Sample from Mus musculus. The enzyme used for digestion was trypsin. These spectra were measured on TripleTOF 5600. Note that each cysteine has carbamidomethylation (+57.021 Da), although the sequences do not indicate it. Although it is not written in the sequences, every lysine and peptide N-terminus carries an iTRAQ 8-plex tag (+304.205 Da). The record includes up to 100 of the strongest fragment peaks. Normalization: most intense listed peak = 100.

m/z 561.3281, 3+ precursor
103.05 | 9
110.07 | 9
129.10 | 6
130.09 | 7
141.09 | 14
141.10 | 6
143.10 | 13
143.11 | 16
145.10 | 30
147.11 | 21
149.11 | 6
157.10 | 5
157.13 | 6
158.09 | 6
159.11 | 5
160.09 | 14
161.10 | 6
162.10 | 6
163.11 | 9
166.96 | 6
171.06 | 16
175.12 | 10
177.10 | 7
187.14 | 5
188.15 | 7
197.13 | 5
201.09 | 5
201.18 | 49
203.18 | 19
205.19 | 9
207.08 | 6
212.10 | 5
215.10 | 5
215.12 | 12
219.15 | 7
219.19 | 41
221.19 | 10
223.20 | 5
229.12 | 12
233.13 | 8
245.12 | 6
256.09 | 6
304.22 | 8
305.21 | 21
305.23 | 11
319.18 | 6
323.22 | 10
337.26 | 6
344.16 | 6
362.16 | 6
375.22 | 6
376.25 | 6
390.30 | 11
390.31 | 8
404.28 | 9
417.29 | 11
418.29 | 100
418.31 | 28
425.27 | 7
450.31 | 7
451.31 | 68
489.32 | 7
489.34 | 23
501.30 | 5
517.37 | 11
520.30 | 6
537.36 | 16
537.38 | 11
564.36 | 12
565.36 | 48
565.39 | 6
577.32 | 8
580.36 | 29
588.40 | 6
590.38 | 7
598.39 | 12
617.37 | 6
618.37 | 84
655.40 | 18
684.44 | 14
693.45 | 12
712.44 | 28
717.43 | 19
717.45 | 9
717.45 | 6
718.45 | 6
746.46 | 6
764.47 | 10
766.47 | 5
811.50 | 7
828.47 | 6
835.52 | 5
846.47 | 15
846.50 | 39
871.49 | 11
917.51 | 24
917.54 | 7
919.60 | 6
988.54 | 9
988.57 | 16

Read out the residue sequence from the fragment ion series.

The precursor appears at m/z 561.3281 with charge 3+; its neutral mass is 1680.962 Da.

y series (read from the C-terminus; start 19.018, water plus a proton):
y1 451.31: +432.29 = K(+304.21)
y2 598.39: +147.08 = F
y3 655.40: +57.01 = G
y5 871.49: +216.09 = perhaps D + T, or E + S (order unknown)
Subtracting the last y ion from MH+: 810.48 = an unresolved gap

The b series is read from the N-terminus and starts from a proton (1.007):
b1 418.29: +417.28 = L/I with the terminal +304.21
b2 565.36: +147.07 = F
b3 712.44: +147.08 = F
b4 811.50: +99.06 = V

Sequence with mass gaps: LFFV<216.09>GFK. L is written for L/I.

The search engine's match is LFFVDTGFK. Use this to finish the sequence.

DT weighs 216.075, for the gap of 216.09.
Its calculated mass is 1680.970 Da, and the precursor gives 1680.962.

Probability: 0.99
Annotated peaks:
* 390.30 = a1
* 418.29 = b1
* 451.31 = y1
* 537.36 = a2
* 565.36 = b2
* 598.39 = y2
* 655.40 = y3
* 684.44 = a3
* 712.44 = b3
* 811.50 = b4
* 871.49 = y5